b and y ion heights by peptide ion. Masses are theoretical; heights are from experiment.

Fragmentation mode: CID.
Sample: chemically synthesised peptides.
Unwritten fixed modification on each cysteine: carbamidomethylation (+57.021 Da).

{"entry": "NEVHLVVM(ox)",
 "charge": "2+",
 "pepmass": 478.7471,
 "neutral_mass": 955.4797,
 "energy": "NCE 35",
 "peaks": [[166.05, 47.0, "y1"], [244.09, 10.0, "b2"], [265.12, 87.0, "y2"], [343.16, 4.0, "b3"], [364.19, 4.0, "y3"], [396.22, 1.0, "b7++"], [421.73, 2.0, "y7++"], [593.30, 7.0, "b5"], [614.33, 6.0, "y5"], [692.37, 100.0, "b6"], [713.40, 27.0, "y6"], [791.44, 91.0, "b7"]]}

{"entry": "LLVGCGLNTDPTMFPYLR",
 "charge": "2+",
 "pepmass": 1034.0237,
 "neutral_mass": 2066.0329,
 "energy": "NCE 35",
 "peaks": [[326.24, 1.0, "b3"], [451.27, 2.0, "y3"], [543.30, 3.0, "b5"], [548.32, 87.0, "y4"], [570.28, 2.0, "y9++"], [600.32, 5.0, "b6"], [677.83, 3.0, "y11++"], [695.39, 91.0, "y5"], [713.40, 36.0, "b7"], [762.88, 2.0, "y13++"], [826.43, 11.0, "y6"], [827.44, 13.0, "b8"], [842.89, 4.0, "y14++"], [871.41, 24.0, "y15++"], [920.94, 28.0, "y16++"], [927.48, 4.0, "y7"], [928.49, 12.0, "b9"], [977.48, 6.0, "y17++"], [1024.53, 100.0, "y8"], [1043.52, 9.0, "b10"], [1139.56, 30.0, "y9"], [1140.57, 18.0, "b11"], [1240.60, 21.0, "y10"], [1241.62, 20.0, "b12"], [1354.65, 54.0, "y11"], [1372.66, 24.0, "b13"], [1467.73, 9.0, "y12"], [1519.73, 27.0, "b14"], [1524.75, 13.0, "y13"], [1684.78, 1.0, "y14"], [1741.80, 3.0, "y15"], [1779.84, 1.0, "b16"], [1892.93, 4.0, "b17"]]}

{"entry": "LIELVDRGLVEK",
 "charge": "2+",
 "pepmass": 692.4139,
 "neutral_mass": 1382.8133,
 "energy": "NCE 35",
 "peaks": [[227.18, 14.0, "b2"], [276.16, 19.0, "y2"], [351.22, 2.0, "y6++"], [356.22, 24.0, "b3"], [375.22, 14.0, "y3"], [458.27, 5.0, "y8++"], [469.30, 17.0, "b4"], [488.31, 5.0, "y4"], [505.31, 3.0, "b9++"], [514.81, 33.0, "y9++"], [545.33, 10.0, "y5"], [554.84, 7.0, "b10++"], [568.37, 10.0, "b5"], [579.33, 67.0, "y10++"], [619.36, 1.0, "b11++"], [635.87, 23.0, "y11++"], [683.40, 75.0, "b6"], [701.43, 100.0, "y6"], [816.46, 38.0, "y7"], [839.50, 12.0, "b7"], [896.52, 8.0, "b8"], [915.53, 38.0, "y8"], [1009.60, 44.0, "b9"], [1028.61, 20.0, "y9"], [1108.67, 96.0, "b10"], [1157.65, 33.0, "y10"], [1237.72, 71.0, "b11"]]}